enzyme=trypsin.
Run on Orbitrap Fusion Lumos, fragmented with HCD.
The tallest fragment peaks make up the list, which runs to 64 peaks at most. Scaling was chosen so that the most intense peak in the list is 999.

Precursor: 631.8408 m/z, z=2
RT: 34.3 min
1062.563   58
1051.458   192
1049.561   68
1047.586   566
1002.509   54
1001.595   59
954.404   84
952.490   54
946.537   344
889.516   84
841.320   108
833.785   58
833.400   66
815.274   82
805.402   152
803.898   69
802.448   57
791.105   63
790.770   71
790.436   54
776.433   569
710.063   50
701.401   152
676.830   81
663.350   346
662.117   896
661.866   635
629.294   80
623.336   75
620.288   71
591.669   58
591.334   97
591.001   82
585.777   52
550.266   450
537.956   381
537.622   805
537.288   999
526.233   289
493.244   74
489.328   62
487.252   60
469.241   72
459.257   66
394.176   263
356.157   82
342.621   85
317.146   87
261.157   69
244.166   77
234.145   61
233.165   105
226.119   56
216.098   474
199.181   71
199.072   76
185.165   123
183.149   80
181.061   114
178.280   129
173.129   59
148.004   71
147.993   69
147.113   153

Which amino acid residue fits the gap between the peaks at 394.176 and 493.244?
gap=99.068; residue=valine (V); residue mass=99.068

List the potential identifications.
SQTGILLGVC[Carbamidomethyl]SK (high, 99%)

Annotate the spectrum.
776.433 -> y7 | 1047.586 -> y10 | 216.098 -> b2 | 550.266 -> y5 | 663.350 -> y6 | 946.537 -> y9 | 394.176 -> y3 | 147.113 -> y1 | 317.146 -> b3 | 889.516 -> y8 | 356.157 -> b4-H2O | 199.072 -> b2-NH3 | 493.244 -> y4 | 469.241 -> b5-H2O | 459.257 -> a5 | 234.145 -> y2 | 487.252 -> b5

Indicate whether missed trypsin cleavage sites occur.
No.

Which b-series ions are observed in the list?
b2, b3 and b5.

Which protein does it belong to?
Tyrosine-protein phosphatase non-receptor type 13 (PTPN13, Q12923, Homo sapiens), residues 789 to 800; it is shared, with other genes numbering 1.

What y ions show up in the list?
y1, y2, y3, y4, y5, y6, y7, y8, y9 and y10.